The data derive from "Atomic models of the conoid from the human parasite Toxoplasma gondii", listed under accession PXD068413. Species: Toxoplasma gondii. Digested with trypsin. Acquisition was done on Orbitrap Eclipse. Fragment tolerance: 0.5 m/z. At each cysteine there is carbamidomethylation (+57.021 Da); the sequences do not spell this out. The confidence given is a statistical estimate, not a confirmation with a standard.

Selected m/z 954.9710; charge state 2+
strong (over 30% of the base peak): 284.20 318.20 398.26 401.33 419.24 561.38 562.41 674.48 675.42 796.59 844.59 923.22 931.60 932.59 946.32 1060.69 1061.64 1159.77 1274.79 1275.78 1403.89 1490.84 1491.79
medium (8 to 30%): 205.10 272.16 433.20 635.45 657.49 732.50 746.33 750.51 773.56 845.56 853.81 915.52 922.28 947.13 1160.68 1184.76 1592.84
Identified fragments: 205.10 (b2), 284.20 (y2), 318.20 (b3), 398.26 (y3), 401.33 (b4-H2O), 419.24 (b4), 561.38 (y4), 562.41 (y4+i), 635.45 (b6), 657.49 (y5-NH3), 674.48 (y5), 675.42 (y5+i), 732.50 (b7-H2O), 746.33 (y13²⁺), 750.51 (b7), 773.56 (y6), 796.59 (y14²⁺), 844.59 (y7), 845.56 (y7+i), 931.60 (y8), 932.59 (y8+i), 946.32 (precursor-H2O²⁺), 1060.69 (y9), 1061.64 (y9+i), 1159.77 (y10), 1160.68 (y10+i), 1274.79 (y11), 1275.78 (y11+i), 1403.89 (y12), 1490.84 (y13), 1491.79 (y13+i)
Ranked matches:
* FGLTSEDVESAVIYNHK [almost certain]
PTMs: none | Elemental formula: C85H129N21O29 | Error: +0.5 ppm | Explained intensity: 85% | Bonds covered: 14 of 16 | Protein: Uncharacterized protein (TGME49_215430, A0A125YME7) | Taxon: Toxoplasma gondii | Neutral mass: 1907.927 Da | Order taken from the database: F1-G2, H16-K17